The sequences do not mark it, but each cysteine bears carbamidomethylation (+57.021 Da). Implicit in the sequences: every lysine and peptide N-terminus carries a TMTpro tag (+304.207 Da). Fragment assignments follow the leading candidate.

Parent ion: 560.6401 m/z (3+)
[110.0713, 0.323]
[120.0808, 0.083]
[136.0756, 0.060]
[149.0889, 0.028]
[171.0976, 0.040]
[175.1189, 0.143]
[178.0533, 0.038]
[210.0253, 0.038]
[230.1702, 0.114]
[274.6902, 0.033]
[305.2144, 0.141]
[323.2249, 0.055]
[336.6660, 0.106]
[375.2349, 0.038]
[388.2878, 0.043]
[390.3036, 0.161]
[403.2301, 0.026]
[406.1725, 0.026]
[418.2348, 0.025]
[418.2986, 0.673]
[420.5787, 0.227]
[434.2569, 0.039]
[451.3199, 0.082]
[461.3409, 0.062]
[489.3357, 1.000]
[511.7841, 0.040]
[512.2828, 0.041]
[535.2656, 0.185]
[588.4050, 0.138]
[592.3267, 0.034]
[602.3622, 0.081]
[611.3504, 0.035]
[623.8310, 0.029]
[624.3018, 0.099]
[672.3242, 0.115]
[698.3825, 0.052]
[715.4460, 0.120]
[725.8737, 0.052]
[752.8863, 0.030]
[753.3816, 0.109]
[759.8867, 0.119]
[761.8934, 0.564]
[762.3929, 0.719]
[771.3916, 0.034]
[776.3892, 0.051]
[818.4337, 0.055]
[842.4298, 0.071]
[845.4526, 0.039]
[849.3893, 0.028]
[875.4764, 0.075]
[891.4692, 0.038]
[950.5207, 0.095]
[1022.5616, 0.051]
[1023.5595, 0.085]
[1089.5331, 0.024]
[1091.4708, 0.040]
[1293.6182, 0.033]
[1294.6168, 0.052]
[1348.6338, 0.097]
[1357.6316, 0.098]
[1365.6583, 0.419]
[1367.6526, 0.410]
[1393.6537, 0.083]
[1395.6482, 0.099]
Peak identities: y1 = 451.3199, y2 = 611.3504, y3 = 698.3825, y4 = 845.4526, y8²⁺ = 623.8310, b1 = 434.2569, b3 = 592.3267, b5²⁺ = 418.2348, b5-NH3 = 818.4337, imm. F = 120.0808, whole tag = 305.2144
Ranked matches:
1. EGTSRFSCK (90%)
Mass error: +1.6 ppm | Share of listed intensity explained: 8% | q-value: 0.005 | From protein: Alcohol dehydrogenase 1 (Adh1, P00329) | Protein positions: 126-134 | Protein's organism: Mus musculus | Neutral mass: 1678.898 Da | Order taken from the database: G2-T3, S4-R5

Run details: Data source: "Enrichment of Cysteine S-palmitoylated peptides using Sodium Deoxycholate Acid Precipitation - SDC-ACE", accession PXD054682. Species listed for the study: Acyrthosiphon pisum and Mus musculus. Experimental condition: material: tissue membrane protein fraction (pooled TMT mix of six tissues); tmt channels: kidney, heart, brain, liver, brown adipose tissue, white adipose tissue (2 replicates each), tissue mixture; extract: SDC-ACE enriched de-palmitoylated peptides; method: TMTpro labelling, high pH RP fractionation, Orbitrap Exploris 480, HCD; fraction: high pH fraction 05. The peptides result from digestion with trypsin. Frag. method: HCD.